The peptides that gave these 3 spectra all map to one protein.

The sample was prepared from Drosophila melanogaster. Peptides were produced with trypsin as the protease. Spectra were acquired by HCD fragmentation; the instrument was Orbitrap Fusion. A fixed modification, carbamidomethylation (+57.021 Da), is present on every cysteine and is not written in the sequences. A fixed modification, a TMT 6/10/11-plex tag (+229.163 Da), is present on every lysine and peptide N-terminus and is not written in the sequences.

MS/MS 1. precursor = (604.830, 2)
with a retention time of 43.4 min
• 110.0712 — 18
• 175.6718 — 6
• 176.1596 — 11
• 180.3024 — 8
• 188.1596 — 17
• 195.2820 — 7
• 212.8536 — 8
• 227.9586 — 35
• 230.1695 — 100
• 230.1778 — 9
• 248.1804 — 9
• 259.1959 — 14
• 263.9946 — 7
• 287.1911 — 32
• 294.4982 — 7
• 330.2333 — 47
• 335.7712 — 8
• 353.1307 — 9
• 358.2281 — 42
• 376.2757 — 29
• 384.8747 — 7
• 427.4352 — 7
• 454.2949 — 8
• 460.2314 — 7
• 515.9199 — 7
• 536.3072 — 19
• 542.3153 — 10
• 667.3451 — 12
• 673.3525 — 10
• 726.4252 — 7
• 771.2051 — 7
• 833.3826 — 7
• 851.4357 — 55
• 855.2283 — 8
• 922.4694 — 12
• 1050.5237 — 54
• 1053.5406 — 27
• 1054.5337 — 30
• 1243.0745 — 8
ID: GAPSMCK (firm)
Annotated peaks: tag ion = 230.17; a1 = 259.20; b1 = 287.19; a2 = 330.23; b2 = 358.23; y1 = 376.28; y2 = 536.31; b4 = 542.32; y3 = 667.35; b5 = 673.35; b6 = 833.38; y5 = 851.44; y6 = 922.47

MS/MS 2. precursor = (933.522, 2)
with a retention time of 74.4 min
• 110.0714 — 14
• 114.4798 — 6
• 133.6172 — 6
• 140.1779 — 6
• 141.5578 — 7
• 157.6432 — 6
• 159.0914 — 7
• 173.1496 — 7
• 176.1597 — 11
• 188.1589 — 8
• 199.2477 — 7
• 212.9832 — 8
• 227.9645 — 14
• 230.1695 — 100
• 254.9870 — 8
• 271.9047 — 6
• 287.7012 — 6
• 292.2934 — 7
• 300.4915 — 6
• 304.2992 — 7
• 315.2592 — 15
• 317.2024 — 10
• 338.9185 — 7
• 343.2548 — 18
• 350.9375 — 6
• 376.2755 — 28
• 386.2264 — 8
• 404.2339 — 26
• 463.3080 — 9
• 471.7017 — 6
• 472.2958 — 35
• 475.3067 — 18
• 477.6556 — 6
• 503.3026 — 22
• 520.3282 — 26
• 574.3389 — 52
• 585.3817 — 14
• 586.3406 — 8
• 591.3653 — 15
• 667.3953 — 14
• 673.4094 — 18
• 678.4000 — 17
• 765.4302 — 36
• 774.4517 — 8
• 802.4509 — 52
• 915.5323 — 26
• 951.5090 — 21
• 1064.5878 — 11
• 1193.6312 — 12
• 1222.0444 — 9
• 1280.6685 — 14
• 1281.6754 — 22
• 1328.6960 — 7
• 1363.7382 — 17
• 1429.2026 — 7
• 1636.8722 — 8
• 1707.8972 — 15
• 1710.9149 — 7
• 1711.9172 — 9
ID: SSVAVELWSSAGSK (firm)
Annotated peaks: immonium W = 159.09; tag ion = 230.17; b1 = 317.20; y1 = 376.28; b2-18 = 386.23; b2 = 404.23; y2 = 463.31; a3 = 475.31; b3 = 503.30; y3 = 520.33; b4 = 574.34; y4 = 591.37; b5 = 673.41; y5 = 678.40; y6 = 765.43; a6 = 774.45; b6 = 802.45; b7 = 915.53; y7 = 951.51; y8 = 1064.59; y9 = 1193.63; b11-18 = 1328.70; y11 = 1363.74

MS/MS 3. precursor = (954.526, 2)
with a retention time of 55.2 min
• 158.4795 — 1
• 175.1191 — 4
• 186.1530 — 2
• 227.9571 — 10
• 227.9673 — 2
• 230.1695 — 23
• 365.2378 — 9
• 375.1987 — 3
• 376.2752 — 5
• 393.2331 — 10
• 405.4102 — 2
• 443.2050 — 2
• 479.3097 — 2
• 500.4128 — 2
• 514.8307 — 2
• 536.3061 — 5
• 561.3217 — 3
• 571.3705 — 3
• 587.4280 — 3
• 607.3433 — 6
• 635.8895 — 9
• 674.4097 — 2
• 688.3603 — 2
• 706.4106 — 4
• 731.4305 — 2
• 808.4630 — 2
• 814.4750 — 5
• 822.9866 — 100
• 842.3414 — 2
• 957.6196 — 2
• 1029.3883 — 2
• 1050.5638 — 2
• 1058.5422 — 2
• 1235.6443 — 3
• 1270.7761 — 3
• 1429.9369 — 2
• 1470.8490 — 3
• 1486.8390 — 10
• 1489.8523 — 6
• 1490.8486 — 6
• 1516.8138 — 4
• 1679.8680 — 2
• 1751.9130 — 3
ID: YPALGQNQTVACK (firm)
Annotated peaks: tag ion = 230.17; a1 = 365.24; y1 = 376.28; b1 = 393.23; y2 = 536.31; b3 = 561.32; y3 = 607.34; b4 = 674.41; y4 = 706.41; b5 = 731.43

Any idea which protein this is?
Eukaryotic translation initiation factor 2A (eIF2A, Q9VNX8).

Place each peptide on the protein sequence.
SSVAVELWSSAGSK (16-29), GAPSMCK (210-216), YPALGQNQTVACK (220-232).

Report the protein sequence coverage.
Out of 638 residues, 34; that is 5%.